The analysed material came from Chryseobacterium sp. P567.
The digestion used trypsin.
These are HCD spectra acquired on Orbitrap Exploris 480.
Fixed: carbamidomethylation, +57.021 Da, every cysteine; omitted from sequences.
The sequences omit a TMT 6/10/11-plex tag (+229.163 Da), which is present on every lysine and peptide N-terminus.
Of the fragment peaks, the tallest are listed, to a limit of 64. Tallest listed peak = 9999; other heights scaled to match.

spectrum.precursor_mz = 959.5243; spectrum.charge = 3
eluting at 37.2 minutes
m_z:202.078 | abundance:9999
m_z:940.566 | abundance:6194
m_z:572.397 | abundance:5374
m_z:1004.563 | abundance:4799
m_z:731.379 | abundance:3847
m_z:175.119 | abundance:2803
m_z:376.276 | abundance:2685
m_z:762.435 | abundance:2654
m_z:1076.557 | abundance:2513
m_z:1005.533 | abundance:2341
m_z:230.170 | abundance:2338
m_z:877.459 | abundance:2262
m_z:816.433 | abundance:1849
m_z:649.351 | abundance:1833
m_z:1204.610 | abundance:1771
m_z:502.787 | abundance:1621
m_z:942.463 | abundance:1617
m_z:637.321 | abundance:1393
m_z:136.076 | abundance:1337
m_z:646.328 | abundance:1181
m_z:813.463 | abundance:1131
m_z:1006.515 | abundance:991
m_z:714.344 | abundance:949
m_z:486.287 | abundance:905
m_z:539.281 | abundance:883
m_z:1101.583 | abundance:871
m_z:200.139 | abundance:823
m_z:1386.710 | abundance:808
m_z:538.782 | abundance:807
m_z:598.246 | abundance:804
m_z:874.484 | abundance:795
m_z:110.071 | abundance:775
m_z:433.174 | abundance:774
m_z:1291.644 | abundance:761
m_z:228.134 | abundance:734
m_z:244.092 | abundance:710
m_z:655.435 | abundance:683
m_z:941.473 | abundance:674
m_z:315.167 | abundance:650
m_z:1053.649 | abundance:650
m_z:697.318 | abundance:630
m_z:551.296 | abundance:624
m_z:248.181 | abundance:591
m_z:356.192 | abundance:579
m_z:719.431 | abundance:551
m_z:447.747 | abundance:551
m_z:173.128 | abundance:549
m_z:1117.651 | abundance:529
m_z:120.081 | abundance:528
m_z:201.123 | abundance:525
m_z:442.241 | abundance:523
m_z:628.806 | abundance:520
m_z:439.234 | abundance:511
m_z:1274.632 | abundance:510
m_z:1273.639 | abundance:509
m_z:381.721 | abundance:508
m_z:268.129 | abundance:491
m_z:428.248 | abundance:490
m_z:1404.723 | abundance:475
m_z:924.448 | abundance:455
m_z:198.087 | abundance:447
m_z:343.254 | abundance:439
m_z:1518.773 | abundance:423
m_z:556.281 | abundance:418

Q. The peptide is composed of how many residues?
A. Residue count: 21.

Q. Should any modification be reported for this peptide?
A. Yes, it is modified: oxidation on M18.

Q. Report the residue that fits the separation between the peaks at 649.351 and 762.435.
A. For a gap of 113.084, the match is leucine or isoleucine (L/I), with residue mass 113.084.

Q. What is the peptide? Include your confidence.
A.
1. QQYIDQAQSLNLQIPSTM[+15.9949]PVK - 99%

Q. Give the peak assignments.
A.
- 376.276: y1+
- 572.397: y3+
- 719.431: y4+
- 1004.563: y7+
- 502.787: y7++
- 1117.651: y8+
- 486.287: b2+
- 649.351: b3+
- 762.435: b4+
- 877.459: b5+
- 1076.557: b7+
- 1204.610: b8+
- 1291.644: b9+
- 1404.723: b10+
- 1518.773: b11+
- 655.435: y4-CH4SO+
- 940.566: y7-CH4SO+
- 1053.649: y8-CH4SO+
- 1273.639: b9-H2O+
- 1274.632: b9-NH3+
- 1386.710: b10-H2O+
- 315.167: internal SLN
- 356.192: internal NLQ
- 428.248: internal SLNL
- 433.174: internal PSTM[+15.9949]
- 136.076: immonium Y
- 230.170: tag ion

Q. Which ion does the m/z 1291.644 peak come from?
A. Assignment for m/z 1291.644: b9+, i.e. the first 9 residues (QQYIDQAQS), charge 1+.